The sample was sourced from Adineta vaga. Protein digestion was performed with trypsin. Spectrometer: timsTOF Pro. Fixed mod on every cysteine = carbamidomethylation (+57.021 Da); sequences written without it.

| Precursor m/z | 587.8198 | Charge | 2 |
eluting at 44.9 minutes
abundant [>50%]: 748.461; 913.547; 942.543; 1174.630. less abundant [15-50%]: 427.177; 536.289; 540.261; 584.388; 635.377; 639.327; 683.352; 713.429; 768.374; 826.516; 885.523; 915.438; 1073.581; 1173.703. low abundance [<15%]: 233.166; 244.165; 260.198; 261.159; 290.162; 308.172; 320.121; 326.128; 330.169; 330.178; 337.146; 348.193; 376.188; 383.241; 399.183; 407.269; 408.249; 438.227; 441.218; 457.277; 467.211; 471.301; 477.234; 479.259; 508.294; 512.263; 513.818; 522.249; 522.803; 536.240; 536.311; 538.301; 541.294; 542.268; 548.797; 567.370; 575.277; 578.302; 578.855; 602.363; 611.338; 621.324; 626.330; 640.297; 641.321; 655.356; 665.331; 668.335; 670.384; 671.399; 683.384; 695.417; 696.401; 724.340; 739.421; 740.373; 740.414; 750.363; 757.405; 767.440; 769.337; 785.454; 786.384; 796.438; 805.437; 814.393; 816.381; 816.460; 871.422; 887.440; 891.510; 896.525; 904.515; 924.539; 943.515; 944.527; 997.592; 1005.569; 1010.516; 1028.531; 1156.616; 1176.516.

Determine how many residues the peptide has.
It contains 10 residues.

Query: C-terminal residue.
K, lysine.

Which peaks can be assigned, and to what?
y2 = 260.198, y3 = 407.269, y4 = 536.311, y5 = 635.377, y6 = 748.461, y7 = 885.523, y8 = 942.543, y9 = 1073.581, b4 = 427.177, b5 = 540.261, b6 = 639.327, b7 = 768.374, b8 = 915.438, b9 = 1028.531, y8-H2O = 924.539, b5-H2O = 522.249, b6-H2O = 621.324, b7-H2O = 750.363, b9-H2O = 1010.516, a4 = 399.183, a5 = 512.263, a6 = 611.338, a7 = 740.373, a8 = 887.440, parent = 1174.630, int(FL-CO) = 233.166, int(FL) = 261.159, int(GHI) = 308.172, int(MGH) = 326.128, int(VEF) = 376.188, int(HIVE) = 479.259

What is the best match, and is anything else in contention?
{"TMGHIVEFLK": "99%"}

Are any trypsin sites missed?
None present.

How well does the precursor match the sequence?
The mass error is +2.9 ppm, as the calculated m/z is 587.8181.

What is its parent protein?
Ubiquitin-like protein ATG12 (EDS130_LOCUS12864, A0A814DZS3, Adineta ricciae), residues 68 to 77; number of other genes with the same peptide: 3.